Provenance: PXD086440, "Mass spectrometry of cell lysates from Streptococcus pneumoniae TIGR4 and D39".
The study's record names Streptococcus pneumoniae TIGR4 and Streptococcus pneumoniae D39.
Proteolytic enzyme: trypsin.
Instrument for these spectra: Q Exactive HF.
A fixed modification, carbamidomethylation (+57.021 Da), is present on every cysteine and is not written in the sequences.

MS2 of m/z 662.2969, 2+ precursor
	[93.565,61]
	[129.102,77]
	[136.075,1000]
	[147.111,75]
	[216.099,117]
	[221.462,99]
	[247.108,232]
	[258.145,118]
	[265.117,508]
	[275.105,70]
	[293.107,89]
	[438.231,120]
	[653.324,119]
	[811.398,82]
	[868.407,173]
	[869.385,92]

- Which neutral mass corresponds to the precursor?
  Using (m/z − 1.00728) × 2, the mass is 1322.579 Da.

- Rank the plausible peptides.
  - EYYGSASQYQK	0.99

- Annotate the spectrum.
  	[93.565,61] [unknown]
	[129.102,77] [y1-H2O+]
	[136.075,1000] [Y immonium]
	[147.111,75] [y1+]
	[216.099,117] [unknown]
	[221.462,99] [unknown]
	[247.108,232] [unknown]
	[258.145,118] [y2-NH3+]
	[265.117,508] [a2+]
	[275.105,70] [b2-H2O+]
	[293.107,89] [b2+]
	[438.231,120] [y3+]
	[653.324,119] [y5+]
	[811.398,82] [y7+]
	[868.407,173] [y8+]
	[869.385,92] [unknown]

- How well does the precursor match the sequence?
  Expected m/z 662.2962; deviation +1.0 ppm.

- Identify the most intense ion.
  At m/z 136.075: Y immonium, corresponding to the immonium ion of tyrosine.